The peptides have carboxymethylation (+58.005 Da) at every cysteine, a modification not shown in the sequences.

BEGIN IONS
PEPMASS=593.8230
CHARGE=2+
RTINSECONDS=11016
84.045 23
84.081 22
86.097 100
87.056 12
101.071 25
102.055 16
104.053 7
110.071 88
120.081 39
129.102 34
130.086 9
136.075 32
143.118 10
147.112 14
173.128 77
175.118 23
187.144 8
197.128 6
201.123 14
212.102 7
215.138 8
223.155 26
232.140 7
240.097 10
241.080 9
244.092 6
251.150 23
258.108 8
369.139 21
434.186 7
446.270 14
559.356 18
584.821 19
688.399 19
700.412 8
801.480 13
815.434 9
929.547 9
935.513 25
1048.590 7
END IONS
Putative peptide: QEQLELTLGR - 0.99
Mass error: -3.3 ppm | Intensity explained: 40% | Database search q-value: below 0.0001 | Neutral mass: 1185.631 Da | Residues the ladder does not order: Q1-E2, T7-L8
Assignments: imm L/I 86.10, a1 101.07, imm E-H2O 84.05, y1 175.12, b3-NH3 369.14, y6 688.40, precursor-H2O++ 584.82, y5 559.36, imm E 102.06, y4 446.27, y7 801.48, b2-H2O 240.10, b2-NH3 241.08, y8 929.55, b2 258.11, y2 232.14

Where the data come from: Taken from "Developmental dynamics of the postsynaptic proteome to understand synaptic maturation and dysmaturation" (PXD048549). Species in the dataset: Callithrix jacchus and Mus musculus. Conditions of this sample: health: normal; time: adult; extract: postsynaptic density fraction. Proteolysis: trypsin. The mass spectrometer used was Q Exactive HF-X, with HCD as the fragmentation method.